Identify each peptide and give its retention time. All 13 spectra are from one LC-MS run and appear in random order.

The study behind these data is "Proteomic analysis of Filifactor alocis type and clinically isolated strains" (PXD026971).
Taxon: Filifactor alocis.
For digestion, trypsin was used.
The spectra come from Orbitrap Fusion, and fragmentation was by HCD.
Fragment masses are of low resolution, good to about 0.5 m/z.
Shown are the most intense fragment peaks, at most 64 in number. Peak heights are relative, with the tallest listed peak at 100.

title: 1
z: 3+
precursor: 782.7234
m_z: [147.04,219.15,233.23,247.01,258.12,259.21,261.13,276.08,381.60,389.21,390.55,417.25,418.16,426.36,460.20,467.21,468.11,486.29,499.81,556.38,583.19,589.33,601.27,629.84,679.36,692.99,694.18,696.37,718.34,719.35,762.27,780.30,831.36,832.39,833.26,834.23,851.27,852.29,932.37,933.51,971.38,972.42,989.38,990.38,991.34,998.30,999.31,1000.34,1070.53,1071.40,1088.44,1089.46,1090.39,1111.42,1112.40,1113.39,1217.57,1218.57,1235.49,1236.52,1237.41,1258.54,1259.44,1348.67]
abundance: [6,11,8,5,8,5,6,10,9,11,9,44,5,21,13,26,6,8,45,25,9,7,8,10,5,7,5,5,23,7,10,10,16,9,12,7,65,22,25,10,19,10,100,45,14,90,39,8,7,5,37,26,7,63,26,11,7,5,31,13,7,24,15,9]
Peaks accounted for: 147.04 is y1 | 276.08 is y2 | 389.21 is y3 | 460.20 is y4 | 589.33 is y5 | 718.34 is y6 | 831.36 is y7 | 932.37 is y8 | 989.38 is y9 | 1088.44 is y10 | 1235.49 is y11 | 1348.67 is y12 | 780.30 is b7 | 390.55 is b7^2 | 851.27 is b8 | 426.36 is b8^2 | 998.30 is b9 | 499.81 is b9^2 | 1111.42 is b10 | 556.38 is b10^2 | 1258.54 is b11 | 629.84 is b11^2 | 679.36 is b12^2 | 258.12 is y2-H2O | 971.38 is y9-H2O | 1070.53 is y10-H2O | 1217.57 is y11-H2O | 762.27 is b7-H2O | 833.26 is b8-H2O | 467.21 is b4 or y8^2 | 719.35 is y6 isotope | 832.39 is y7 isotope | 834.23 is b8-H2O isotope | 852.29 is b8 isotope | 933.51 is y8 isotope | 990.38 is y9 isotope | 999.31 is b9 isotope | 1071.40 is y10-H2O isotope | 1089.46 is y10 isotope | 1112.40 is b10 isotope | 1236.52 is y11 isotope | 1259.44 is b11 isotope
Proposed sequence: HDDVPESAFLFVGTIEEAIEK
Assignment confidence: 0.99
Not ruled out: none close
Eluted at 106.5 min

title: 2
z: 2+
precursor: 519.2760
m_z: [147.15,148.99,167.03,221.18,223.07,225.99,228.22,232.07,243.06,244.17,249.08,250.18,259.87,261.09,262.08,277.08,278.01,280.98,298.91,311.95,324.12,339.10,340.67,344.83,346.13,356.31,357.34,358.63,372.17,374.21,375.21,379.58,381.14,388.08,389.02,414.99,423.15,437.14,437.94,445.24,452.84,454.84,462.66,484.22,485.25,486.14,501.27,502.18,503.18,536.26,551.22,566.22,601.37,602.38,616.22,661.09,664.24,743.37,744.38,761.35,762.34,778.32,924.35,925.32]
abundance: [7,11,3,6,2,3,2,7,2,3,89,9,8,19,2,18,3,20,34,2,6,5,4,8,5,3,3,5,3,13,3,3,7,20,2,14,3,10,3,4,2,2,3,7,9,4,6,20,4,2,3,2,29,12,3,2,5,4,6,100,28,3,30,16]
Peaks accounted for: 147.15 is y1 | 261.09 is y2 | 374.21 is y3 | 502.18 is y4 | 601.37 is y5 | 761.35 is y6 | 381.14 is y6^2 | 924.35 is y7 | 462.66 is y7^2 | 277.08 is b2 | 437.14 is b3 | 536.26 is b4 | 664.24 is b5 | 243.06 is y2-H2O | 244.17 is y2-NH3 | 484.22 is y4-H2O | 485.25 is y4-NH3 | 743.37 is y6-H2O | 744.38 is y6-NH3 | 249.08 is a2 | 375.21 is y3 isotope | 486.14 is y4-NH3 isotope | 503.18 is y4 isotope | 602.38 is y5 isotope | 762.34 is y6 isotope | 925.32 is y7 isotope
Proposed sequence: LYC[Carbamidomethyl]VQLNK
Assignment confidence: 0.99
Not ruled out: none close
Eluted at 47.7 min

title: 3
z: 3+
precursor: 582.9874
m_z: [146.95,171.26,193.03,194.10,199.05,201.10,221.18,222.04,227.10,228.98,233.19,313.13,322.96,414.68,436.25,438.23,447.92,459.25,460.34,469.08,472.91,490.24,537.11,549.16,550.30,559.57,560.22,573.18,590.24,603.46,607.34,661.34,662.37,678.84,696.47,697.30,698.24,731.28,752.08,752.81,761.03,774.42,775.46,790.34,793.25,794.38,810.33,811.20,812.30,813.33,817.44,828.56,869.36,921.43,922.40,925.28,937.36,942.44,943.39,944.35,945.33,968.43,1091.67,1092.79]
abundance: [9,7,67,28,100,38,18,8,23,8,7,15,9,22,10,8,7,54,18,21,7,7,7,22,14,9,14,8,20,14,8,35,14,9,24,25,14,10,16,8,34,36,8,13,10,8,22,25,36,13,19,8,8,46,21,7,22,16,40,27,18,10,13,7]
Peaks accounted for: 146.95 is y1 | 459.25 is y4 | 590.24 is y5 | 661.34 is y6 | 774.42 is y7 | 921.43 is y8 | 1091.67 is y10 | 603.46 is y11^2 | 696.47 is y13^2 | 761.03 is y14^2 | 817.44 is y15^2 | 227.10 is b2 | 573.18 is y5-NH3 | 199.05 is a2 | 460.34 is y4 isotope | 662.37 is y6 isotope | 775.46 is y7 isotope | 922.40 is y8 isotope | 1092.79 is y10 isotope
Proposed sequence: LIEGENGLFIAMPSKK
Assignment confidence: 0.99
Not ruled out: none close
Eluted at 67.8 min

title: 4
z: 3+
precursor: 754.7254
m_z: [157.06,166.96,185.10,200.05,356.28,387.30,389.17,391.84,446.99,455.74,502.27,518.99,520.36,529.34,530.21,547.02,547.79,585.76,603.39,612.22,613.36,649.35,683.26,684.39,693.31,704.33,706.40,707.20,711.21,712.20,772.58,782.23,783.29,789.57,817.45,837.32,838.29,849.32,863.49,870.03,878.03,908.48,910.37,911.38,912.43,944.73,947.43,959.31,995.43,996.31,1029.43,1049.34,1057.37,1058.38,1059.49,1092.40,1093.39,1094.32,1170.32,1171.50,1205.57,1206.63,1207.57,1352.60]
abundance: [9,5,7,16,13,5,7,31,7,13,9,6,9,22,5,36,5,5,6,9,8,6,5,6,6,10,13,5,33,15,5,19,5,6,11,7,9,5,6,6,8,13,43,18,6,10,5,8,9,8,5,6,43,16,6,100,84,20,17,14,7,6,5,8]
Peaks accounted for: 389.17 is y3 | 502.27 is y4 | 649.35 is y5 | 706.40 is y6 | 837.32 is y7 | 908.48 is y8 | 995.43 is y9 | 1092.40 is y10 | 547.02 is y10^2 | 1205.57 is y11 | 603.39 is y11^2 | 1352.60 is y12 | 612.22 is b7 | 711.21 is b8 | 356.28 is b8^2 | 782.23 is b9 | 391.84 is b9^2 | 910.37 is b10 | 455.74 is b10^2 | 1057.37 is b11 | 529.34 is b11^2 | 585.76 is b12^2 | 693.31 is b8-H2O | 520.36 is b11-H2O^2 | 704.33 is b15-H2O^2 | 683.26 is a8 | 707.20 is y6 isotope | 712.20 is b8 isotope | 783.29 is b9 isotope | 911.38 is b10 isotope | 1093.39 is y10 isotope | 1206.63 is y11 isotope
Proposed sequence: AHSSTAGVAQFLPSAMGFLIEK
Assignment confidence: 0.99
Not ruled out: none close
Eluted at 92.8 min

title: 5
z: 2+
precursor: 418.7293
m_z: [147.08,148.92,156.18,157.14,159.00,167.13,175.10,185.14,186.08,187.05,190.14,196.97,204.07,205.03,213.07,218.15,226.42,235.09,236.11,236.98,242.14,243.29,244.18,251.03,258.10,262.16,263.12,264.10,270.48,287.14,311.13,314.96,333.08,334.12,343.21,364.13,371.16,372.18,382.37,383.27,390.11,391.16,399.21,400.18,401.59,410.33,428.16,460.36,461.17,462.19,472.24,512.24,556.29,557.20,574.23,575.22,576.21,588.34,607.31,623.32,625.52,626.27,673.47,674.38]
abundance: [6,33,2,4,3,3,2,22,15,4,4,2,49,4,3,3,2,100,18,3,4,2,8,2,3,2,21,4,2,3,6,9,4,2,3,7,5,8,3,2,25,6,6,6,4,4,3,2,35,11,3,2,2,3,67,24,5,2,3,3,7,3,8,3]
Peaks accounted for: 147.08 is y1 | 204.07 is y2 | 333.08 is y3 | 390.11 is y4 | 461.17 is y5 | 574.23 is y6 | 673.47 is y7 | 263.12 is b2 | 372.18 is y4-H2O | 556.29 is y6-H2O | 557.20 is y6-NH3 | 235.09 is a2 | 391.16 is y4 isotope | 462.19 is y5 isotope | 575.22 is y6 isotope | 674.38 is y7 isotope
Proposed sequence: YVLAGEGK
Assignment confidence: 0.99
Not ruled out: none close
Eluted at 32.0 min

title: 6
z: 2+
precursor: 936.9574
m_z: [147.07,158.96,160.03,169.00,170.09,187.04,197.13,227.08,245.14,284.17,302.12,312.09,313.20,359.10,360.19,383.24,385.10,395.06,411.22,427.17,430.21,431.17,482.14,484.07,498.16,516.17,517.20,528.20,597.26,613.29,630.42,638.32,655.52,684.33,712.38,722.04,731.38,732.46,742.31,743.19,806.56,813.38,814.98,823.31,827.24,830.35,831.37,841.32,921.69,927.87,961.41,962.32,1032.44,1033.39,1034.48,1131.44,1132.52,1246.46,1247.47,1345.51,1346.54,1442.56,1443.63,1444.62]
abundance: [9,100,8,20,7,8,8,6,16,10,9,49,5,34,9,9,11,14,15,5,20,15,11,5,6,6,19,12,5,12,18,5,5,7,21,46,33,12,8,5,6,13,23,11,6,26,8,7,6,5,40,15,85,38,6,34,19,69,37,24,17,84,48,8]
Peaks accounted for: 147.07 is y1 | 359.10 is y3 | 430.21 is y4 | 517.20 is y5 | 630.42 is y6 | 731.38 is y7 | 830.35 is y8 | 961.41 is y9 | 1032.44 is y10 | 1131.44 is y11 | 1246.46 is y12 | 1345.51 is y13 | 1442.56 is y14 | 722.04 is y14^2 | 814.98 is y15^2 | 245.14 is b2 | 528.20 is b4 | 742.31 is b6 | 841.32 is b7 | 613.29 is y6-NH3 | 227.08 is b2-H2O | 823.31 is b7-H2O | 813.38 is a7 or y8-NH3 | 927.87 is parent-H2O^2 | 158.96 is immonium W | 360.19 is y3 isotope | 732.46 is y7 isotope | 743.19 is b6 isotope | 831.37 is y8 isotope | 962.32 is y9 isotope | 1033.39 is y10 isotope | 1132.52 is y11 isotope | 1247.47 is y12 isotope | 1346.54 is y13 isotope
Proposed sequence: EDWPVDVAMVTLSAPDK
Assignment confidence: 0.99
Not ruled out: none close
Eluted at 99.3 min

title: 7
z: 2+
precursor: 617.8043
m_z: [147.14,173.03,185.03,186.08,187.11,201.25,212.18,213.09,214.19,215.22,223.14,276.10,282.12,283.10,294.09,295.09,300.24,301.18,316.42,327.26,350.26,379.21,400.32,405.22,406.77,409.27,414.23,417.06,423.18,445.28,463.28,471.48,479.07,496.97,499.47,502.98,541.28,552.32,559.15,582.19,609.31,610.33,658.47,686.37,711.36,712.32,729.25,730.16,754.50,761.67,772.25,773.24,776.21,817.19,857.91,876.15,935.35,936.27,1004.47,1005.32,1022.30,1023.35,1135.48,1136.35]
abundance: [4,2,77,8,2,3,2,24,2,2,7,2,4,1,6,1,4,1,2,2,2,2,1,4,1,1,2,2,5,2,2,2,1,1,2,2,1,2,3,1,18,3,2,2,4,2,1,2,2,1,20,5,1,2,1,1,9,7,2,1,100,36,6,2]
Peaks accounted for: 147.14 is y1 | 294.09 is y2 | 423.18 is y3 | 772.25 is y6 | 935.35 is y7 | 1022.30 is y8 | 1135.48 is y9 | 213.09 is b2 | 300.24 is b3 | 463.28 is b4 | 405.22 is y3-H2O | 1004.47 is y8-H2O | 282.12 is b3-H2O | 185.03 is a2 | 773.24 is y6 isotope | 1023.35 is y8 isotope | 1136.35 is y9 isotope
Proposed sequence: VISYYGEEFK
Assignment confidence: 0.99
Not ruled out: none close
Eluted at 59.1 min

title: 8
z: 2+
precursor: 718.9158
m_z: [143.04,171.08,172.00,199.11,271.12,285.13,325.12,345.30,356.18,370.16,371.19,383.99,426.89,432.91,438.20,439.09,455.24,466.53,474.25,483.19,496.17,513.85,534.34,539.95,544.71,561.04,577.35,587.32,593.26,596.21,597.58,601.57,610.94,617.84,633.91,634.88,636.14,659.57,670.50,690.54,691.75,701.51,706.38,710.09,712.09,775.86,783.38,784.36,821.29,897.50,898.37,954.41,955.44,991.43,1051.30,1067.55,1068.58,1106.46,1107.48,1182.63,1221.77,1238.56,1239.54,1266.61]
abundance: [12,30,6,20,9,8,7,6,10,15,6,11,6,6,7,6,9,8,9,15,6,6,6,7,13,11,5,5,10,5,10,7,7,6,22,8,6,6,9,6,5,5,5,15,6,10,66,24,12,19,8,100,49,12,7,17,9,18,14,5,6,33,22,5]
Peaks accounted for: 345.30 is y3 | 474.25 is y4 | 587.32 is y5 | 783.38 is y7 | 897.50 is y8 | 954.41 is y9 | 1067.55 is y10 | 534.34 is y10^2 | 1238.56 is y12 | 199.11 is b2 | 370.16 is b4 | 483.19 is b5 | 171.08 is a2 | 455.24 is a5 | 710.09 is parent-H2O^2 | 784.36 is y7 isotope | 898.37 is y8 isotope | 955.44 is y9 isotope | 1068.58 is y10 isotope | 1239.54 is y12 isotope
Proposed sequence: VVGNIGNPVIEAVR
Assignment confidence: 0.99
Not ruled out: none close
Eluted at 67.2 min

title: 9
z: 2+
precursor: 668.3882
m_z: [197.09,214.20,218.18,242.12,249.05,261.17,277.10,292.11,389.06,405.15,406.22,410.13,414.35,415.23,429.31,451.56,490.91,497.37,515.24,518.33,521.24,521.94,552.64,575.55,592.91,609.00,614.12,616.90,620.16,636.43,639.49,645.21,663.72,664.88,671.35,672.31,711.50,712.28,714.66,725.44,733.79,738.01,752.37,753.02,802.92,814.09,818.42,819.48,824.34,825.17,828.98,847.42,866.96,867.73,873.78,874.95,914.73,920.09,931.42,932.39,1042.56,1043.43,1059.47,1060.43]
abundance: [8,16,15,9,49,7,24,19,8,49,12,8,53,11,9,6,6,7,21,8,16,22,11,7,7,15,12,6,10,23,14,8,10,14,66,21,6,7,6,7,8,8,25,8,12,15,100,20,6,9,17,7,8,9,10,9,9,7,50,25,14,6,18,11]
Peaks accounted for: 218.18 is y2 | 414.35 is y4 | 515.24 is y5 | 614.12 is y6 | 671.35 is y7 | 818.42 is y8 | 931.42 is y9 | 1059.47 is y10 | 277.10 is b2 | 405.15 is b3 | 518.33 is b4 | 497.37 is y5-H2O | 1042.56 is y10-NH3 | 249.05 is a2 | 406.22 is b3 isotope | 415.23 is y4 isotope | 672.31 is y7 isotope | 819.48 is y8 isotope | 932.39 is y9 isotope | 1043.43 is y10-NH3 isotope | 1060.43 is y10 isotope
Proposed sequence: LYQLFGVTPVAK
Assignment confidence: 0.99
Not ruled out: none close
Eluted at 77.8 min

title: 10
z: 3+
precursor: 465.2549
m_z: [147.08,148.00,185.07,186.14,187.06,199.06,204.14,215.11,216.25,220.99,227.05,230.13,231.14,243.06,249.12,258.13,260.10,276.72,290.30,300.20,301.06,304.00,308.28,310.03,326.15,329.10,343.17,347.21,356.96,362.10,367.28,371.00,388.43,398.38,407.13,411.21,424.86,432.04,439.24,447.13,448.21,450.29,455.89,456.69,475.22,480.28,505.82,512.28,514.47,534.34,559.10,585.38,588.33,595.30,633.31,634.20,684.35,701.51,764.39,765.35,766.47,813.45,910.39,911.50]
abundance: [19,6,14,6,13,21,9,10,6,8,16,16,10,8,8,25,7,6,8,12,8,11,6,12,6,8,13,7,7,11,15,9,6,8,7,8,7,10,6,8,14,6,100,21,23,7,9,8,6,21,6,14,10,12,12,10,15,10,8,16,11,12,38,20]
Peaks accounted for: 147.08 is y1 | 448.21 is y4 | 585.38 is y5 | 684.35 is y6 | 813.45 is y7 | 407.13 is y7^2 | 910.39 is y8 | 455.89 is y8^2 | 512.28 is y9^2 | 633.31 is y11^2 | 258.13 is b3 | 260.10 is y2-H2O | 230.13 is a3 | 343.17 is a4 or y6^2 | 911.50 is y8 isotope
Proposed sequence: AGEIIPEVHAVMK
Assignment confidence: 0.99
Not ruled out: none close
Eluted at 58.6 min

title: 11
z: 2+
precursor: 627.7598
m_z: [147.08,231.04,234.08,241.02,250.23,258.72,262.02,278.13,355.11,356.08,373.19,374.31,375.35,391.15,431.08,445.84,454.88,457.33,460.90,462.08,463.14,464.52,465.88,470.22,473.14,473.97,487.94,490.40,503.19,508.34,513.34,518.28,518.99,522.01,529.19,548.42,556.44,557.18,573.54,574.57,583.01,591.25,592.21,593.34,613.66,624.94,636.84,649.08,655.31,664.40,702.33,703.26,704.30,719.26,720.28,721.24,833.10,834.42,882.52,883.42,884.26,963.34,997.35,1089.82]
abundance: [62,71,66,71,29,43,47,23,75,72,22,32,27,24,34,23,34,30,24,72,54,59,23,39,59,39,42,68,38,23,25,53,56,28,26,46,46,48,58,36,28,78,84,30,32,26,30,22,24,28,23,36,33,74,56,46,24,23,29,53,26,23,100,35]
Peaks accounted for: 147.08 is y1 | 262.02 is y2 | 391.15 is y3 | 462.08 is y4 | 591.25 is y5 | 719.26 is y6 | 882.52 is y7 | 702.33 is y6-NH3 | 241.02 is b2-H2O | 355.11 is b3-H2O | 231.04 is a2 | 373.19 is b3 or y3-H2O
Proposed sequence: EENYQEAEDK
Assignment confidence: 0.99
Not ruled out: none close
Eluted at 23.0 min

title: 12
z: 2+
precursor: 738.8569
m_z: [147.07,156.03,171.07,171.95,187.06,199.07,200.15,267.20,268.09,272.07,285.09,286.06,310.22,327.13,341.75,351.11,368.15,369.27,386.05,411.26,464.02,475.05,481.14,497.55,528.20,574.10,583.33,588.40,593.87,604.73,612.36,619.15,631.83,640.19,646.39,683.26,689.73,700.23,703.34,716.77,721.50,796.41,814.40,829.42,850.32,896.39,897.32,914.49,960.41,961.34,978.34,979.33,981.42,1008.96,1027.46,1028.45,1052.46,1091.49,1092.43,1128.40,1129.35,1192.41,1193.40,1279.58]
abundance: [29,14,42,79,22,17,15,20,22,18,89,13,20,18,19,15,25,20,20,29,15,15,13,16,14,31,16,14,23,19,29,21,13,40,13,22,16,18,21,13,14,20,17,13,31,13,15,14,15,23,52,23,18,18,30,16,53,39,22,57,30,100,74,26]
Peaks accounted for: 147.07 is y1 | 310.22 is y2 | 411.26 is y3 | 574.10 is y4 | 703.34 is y5 | 850.32 is y6 | 978.34 is y7 | 1091.49 is y8 | 1192.41 is y9 | 171.95 is b2 | 285.09 is b3 | 386.05 is b4 | 960.41 is y7-H2O | 961.34 is y7-NH3 | 267.20 is b3-H2O | 268.09 is b3-NH3 | 368.15 is b4-H2O | 481.14 is b5-H2O | 979.33 is y7 isotope | 1092.43 is y8 isotope | 1193.40 is y9 isotope
Proposed sequence: NGITLQM[Oxidation]EYTYK
Assignment confidence: 0.99
Not ruled out: none close
Eluted at 56.2 min

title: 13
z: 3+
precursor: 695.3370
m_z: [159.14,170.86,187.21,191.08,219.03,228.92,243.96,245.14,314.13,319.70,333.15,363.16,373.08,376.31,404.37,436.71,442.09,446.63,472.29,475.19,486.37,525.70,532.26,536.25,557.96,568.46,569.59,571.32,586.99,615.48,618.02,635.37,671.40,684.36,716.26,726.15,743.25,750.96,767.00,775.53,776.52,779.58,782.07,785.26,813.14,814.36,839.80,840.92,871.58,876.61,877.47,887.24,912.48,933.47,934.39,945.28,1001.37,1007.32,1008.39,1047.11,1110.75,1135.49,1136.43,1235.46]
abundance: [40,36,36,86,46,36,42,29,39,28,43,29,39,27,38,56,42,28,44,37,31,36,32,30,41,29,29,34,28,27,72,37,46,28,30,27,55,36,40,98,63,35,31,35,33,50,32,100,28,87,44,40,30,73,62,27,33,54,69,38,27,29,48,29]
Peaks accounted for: 373.08 is y3 | 472.29 is y4 | 586.99 is y5 | 1135.49 is y9 | 568.46 is y9^2 | 618.02 is y10^2 | 775.53 is y12^2 | 840.92 is y13^2 | 876.61 is y14^2 | 933.47 is y15^2 | 219.03 is b2 | 333.15 is b3 | 475.19 is b8^2 | 191.08 is a2 | 1007.32 is y8 or y16^2 | 159.14 is immonium W
Proposed sequence: AFNAMWEVKEQYDVTPR
Assignment confidence: 0.99
Not ruled out: none close
Eluted at 71.8 min